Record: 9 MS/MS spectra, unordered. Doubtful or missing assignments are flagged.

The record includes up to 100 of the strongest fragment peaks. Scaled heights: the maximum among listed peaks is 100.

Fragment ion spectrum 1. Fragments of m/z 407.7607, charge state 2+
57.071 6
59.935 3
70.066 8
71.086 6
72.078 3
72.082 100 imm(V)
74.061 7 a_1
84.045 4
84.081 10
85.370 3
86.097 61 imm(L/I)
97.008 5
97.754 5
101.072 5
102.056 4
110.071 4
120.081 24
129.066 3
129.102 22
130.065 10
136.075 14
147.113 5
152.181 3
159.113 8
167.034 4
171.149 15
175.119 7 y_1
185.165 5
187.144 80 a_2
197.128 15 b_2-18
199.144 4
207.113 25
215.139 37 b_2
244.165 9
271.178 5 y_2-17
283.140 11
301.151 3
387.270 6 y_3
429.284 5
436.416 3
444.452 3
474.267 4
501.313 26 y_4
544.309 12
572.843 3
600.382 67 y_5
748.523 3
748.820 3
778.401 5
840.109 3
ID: TLVNVIR
Est. probability: 50%

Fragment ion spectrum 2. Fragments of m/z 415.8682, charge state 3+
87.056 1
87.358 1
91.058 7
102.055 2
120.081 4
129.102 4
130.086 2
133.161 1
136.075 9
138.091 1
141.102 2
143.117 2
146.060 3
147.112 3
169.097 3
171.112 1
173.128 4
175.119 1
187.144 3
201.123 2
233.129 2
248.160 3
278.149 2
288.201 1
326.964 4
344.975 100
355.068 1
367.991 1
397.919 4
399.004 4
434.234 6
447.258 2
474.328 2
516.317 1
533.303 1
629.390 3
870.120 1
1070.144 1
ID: no confident match

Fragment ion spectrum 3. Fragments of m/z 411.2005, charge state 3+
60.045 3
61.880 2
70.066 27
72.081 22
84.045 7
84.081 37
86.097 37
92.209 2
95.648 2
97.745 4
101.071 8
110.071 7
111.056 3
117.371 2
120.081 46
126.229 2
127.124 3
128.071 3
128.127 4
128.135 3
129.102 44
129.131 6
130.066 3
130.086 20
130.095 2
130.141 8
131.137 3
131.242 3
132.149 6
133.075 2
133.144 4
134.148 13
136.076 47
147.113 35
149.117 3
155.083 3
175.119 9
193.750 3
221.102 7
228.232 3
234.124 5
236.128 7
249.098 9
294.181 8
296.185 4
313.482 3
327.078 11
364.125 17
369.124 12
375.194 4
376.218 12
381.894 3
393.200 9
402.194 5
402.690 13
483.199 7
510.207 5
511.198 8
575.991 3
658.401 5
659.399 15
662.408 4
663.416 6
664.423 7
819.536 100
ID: not identified

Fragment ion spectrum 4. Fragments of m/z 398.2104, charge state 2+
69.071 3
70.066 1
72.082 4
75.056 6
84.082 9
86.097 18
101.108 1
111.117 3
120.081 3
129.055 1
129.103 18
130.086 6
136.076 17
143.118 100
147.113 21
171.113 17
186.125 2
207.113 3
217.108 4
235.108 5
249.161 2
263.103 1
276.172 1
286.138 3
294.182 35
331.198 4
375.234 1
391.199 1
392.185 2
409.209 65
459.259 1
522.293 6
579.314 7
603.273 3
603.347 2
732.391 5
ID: not identified

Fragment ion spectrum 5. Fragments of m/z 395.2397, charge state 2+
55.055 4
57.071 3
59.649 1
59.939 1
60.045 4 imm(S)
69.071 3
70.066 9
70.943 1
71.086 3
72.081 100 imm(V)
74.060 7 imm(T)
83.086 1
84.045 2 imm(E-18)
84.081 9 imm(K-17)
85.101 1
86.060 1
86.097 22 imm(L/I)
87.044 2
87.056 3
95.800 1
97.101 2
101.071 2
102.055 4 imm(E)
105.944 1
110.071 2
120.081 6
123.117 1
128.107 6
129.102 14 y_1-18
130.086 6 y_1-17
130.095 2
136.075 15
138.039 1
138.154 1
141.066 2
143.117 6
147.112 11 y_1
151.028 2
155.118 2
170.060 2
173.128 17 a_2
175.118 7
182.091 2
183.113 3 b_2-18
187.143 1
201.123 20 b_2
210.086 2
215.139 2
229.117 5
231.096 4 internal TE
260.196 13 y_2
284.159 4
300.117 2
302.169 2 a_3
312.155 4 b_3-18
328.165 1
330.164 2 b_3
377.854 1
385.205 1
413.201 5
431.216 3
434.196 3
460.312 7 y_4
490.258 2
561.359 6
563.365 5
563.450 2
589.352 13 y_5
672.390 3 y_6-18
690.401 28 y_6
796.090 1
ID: VTESIIK
Est. probability: 45%
Could also be: VETSIIK, probability 25%

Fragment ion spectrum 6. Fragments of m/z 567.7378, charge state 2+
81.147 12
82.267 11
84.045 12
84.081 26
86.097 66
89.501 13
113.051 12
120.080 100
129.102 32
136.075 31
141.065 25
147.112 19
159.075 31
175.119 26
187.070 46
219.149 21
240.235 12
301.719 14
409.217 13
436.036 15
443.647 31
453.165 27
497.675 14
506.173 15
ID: unknown

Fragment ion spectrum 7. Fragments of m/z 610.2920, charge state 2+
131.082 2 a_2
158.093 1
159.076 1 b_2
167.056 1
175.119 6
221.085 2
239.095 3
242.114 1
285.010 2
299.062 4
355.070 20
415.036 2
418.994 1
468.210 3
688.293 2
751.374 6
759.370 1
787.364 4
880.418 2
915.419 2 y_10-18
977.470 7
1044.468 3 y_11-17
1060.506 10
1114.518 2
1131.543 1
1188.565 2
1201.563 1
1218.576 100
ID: TGQAQAAMAADGK
Est. probability: 35%

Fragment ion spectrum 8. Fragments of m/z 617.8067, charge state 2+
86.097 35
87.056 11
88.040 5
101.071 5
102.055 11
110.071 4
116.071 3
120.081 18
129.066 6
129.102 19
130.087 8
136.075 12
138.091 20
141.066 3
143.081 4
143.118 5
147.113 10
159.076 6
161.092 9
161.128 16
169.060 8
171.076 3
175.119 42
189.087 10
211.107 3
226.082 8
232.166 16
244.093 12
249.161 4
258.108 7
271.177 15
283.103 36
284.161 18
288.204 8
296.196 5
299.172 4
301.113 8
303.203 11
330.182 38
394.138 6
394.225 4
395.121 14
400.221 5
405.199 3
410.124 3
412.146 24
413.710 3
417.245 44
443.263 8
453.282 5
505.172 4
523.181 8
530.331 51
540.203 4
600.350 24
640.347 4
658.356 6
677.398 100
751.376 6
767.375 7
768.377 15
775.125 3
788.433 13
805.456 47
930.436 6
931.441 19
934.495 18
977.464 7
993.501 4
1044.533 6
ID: unknown

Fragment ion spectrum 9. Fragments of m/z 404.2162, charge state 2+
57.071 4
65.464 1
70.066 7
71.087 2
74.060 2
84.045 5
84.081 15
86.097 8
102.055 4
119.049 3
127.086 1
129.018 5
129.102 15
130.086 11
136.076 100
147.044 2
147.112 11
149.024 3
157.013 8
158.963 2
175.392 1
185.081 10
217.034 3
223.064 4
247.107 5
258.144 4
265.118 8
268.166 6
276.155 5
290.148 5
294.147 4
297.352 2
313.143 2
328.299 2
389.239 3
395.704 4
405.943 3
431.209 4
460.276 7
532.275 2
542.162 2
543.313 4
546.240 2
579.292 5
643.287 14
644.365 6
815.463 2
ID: no confident match

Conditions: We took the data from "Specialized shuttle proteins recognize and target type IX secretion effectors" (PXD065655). The sample material stems from Flavobacterium johnsoniae. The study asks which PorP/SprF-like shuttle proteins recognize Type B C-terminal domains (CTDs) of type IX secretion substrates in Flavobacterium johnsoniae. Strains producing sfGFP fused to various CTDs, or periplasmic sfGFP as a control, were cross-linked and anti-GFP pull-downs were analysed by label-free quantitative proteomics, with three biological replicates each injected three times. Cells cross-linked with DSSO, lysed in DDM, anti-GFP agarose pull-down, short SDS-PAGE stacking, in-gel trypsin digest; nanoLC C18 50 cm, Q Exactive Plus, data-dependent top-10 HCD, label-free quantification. Peptides were generated by digestion with trypsin. What were the spectra measured on? Q Exactive Plus. The software merged each recognised isotope cluster into one peak at charge 1.